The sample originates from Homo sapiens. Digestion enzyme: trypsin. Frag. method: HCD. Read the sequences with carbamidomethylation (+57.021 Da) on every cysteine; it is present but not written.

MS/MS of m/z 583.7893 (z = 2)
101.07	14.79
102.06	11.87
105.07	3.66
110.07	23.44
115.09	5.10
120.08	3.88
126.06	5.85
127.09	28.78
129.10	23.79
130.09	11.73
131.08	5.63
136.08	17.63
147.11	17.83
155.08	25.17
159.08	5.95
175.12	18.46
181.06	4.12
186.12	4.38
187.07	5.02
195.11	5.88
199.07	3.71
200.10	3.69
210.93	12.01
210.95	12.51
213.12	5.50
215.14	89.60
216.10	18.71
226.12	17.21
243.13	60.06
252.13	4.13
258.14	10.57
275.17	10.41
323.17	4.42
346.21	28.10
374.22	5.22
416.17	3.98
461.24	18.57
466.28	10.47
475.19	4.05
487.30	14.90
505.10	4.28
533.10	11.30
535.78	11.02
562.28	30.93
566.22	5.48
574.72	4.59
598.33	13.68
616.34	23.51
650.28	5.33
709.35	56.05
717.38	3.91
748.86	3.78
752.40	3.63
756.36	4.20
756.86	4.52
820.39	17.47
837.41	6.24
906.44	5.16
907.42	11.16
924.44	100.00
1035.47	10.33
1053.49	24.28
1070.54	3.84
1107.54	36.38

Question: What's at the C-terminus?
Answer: Lysine (K).

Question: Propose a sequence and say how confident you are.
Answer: IQ(deam)SQFTDAQK
Match confidence: 99%

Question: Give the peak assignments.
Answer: y8 (924.44); a2 (215.14); b2 (243.13); y6 (709.35); y5 (562.28); y3 (346.21); y9 (1053.49); y1-H2O (129.10); int SQ (216.10); y4 (461.24); y1 (147.11); y7-NH3 (820.39); Q immonium (101.07); y1-NH3 (130.09); y8-NH3 (907.42); y2-NH3 (258.14); y2 (275.17); y9-H2O (1035.47); y7 (837.41); int DA-CO (159.08); y8-H2O (906.44); int DA (187.07); int TDAQ (416.17); F immonium (120.08); int AQ (200.10)

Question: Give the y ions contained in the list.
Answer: y1, y2, y3, y4, y5, y6, y7, y8 and y9.